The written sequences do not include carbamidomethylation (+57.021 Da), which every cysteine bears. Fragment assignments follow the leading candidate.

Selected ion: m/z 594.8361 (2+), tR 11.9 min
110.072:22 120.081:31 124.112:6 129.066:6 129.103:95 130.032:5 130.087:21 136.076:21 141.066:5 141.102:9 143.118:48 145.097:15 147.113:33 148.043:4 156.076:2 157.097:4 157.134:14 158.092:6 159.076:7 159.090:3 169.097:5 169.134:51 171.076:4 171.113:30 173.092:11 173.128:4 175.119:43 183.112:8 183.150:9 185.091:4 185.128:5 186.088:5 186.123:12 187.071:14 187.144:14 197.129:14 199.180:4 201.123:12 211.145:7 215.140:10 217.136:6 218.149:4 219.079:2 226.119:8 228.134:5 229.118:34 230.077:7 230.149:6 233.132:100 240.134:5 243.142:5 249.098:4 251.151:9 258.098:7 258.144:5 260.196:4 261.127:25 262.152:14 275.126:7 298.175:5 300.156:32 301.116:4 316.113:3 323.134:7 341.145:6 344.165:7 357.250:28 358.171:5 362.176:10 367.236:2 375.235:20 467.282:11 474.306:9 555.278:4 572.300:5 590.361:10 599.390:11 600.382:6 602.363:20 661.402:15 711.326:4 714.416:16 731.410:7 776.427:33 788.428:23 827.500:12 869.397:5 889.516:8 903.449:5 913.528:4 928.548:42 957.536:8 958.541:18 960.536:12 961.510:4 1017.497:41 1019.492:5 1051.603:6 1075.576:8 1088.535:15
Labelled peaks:
y1	147.113
y2	260.196
y3	357.250
y5	599.390
y6	714.416
y7	827.500
y8	928.548
b2	261.127
b3	362.176
y1-18	129.103
y1-17	130.087
b2-64	197.129
b3-64	298.175
b3-18	344.165
a2	233.132
internal-DNK	358.171
Candidate: M[Oxidation]ITIDNKPIK, near certain, 99%
PTMs: oxidation on M1
Calculated monoisotopic mass: 1187.6584 Da
Mass error: -0.6 ppm
Backbone bonds with an ion: 7 of 9
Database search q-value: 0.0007
Observed mass: 1187.658 Da
Order taken from the database: M1-I2, N6-K7

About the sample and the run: The protein sample was treated with trypsin for digestion. Acquisition instrument: Q Exactive.